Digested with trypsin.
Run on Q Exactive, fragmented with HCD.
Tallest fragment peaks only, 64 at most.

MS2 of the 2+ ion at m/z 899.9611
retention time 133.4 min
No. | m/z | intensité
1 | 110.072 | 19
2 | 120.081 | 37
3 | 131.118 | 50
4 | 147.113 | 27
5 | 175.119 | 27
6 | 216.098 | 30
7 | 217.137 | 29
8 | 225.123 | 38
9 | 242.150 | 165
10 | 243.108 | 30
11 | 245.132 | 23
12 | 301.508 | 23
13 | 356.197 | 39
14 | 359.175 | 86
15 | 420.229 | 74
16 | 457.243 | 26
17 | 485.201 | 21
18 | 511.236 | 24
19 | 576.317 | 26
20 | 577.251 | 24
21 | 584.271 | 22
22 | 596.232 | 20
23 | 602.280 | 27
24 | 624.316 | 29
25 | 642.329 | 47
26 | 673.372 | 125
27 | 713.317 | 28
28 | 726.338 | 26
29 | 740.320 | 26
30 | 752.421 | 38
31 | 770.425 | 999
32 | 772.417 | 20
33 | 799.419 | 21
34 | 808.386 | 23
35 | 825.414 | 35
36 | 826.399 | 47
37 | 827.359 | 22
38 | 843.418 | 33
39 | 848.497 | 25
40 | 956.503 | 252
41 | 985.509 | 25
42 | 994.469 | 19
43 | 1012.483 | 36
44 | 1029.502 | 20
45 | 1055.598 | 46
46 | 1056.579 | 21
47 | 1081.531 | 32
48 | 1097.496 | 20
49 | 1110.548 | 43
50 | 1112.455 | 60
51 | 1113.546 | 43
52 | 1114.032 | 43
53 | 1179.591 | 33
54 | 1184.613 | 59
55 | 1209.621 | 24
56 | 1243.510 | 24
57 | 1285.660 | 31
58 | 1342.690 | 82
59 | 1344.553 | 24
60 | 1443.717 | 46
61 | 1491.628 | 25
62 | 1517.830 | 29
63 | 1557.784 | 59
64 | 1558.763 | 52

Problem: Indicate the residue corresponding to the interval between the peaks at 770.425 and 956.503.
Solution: Observed difference: 186.078. Matching residue: tryptophan (W). Residue mass: 186.079.

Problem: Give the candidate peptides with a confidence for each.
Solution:
* IQNTGTEVWPPGVC[+57.0215]LK, 99%

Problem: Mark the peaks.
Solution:
147.113 → y1
216.098 → int. NT
225.123 → b2-NH3
242.150 → b2
243.108 → int. QN
356.197 → b3
420.229 → y3
457.243 → b4
511.236 → int. PPGVC[+57.0215]
576.317 → y5
624.316 → int. PPGVC[+57.0215]L
673.372 → y6
726.338 → b7-H2O
770.425 → y7
825.414 → b8-H2O
826.399 → b8-NH3
843.418 → b8
956.503 → y8
1012.483 → b9-NH3
1029.502 → b9
1184.613 → y10
1285.660 → y11
1342.690 → y12
1443.717 → y13
1557.784 → y14
Looks chimeric with: AHSLVLTDSEGVFTMGNNSYGQC[+57.0215]GR (3+, m/z 900.74): y1 175.119, y5 577.251, y6 740.320, b11 1110.548, y10 1112.455, b12 1209.621, y12 1344.553